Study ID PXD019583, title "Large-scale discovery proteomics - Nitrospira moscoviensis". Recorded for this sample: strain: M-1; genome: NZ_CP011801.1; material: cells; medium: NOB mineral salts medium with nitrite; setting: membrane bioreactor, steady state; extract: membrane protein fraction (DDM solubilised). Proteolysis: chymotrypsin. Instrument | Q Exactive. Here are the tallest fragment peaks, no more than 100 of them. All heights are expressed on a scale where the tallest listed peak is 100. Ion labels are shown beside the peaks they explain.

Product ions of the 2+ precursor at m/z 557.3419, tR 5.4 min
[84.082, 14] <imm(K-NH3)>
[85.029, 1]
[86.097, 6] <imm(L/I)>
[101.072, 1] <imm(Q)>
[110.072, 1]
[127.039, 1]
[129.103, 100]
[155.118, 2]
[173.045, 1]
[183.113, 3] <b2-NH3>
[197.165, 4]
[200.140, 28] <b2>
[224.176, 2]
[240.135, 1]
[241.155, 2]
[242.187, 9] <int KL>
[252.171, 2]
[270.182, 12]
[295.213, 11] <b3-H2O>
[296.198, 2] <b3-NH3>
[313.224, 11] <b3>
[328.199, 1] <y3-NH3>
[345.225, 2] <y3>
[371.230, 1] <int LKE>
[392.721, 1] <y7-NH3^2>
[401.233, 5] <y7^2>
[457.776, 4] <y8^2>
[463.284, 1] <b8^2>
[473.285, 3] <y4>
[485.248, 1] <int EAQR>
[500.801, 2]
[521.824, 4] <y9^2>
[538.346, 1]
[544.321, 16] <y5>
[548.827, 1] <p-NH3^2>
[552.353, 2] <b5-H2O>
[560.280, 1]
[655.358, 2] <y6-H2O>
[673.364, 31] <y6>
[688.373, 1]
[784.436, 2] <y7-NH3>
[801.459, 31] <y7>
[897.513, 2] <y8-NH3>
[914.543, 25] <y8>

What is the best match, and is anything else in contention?
#1 AKLKEAQRGL 99%

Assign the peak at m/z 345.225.
The peak at m/z 345.225 is assigned to y3, which represents the last 3 residues (RGL), charge 1+.

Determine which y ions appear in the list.
y3, y4, y5, y6, y7, y8 and y9.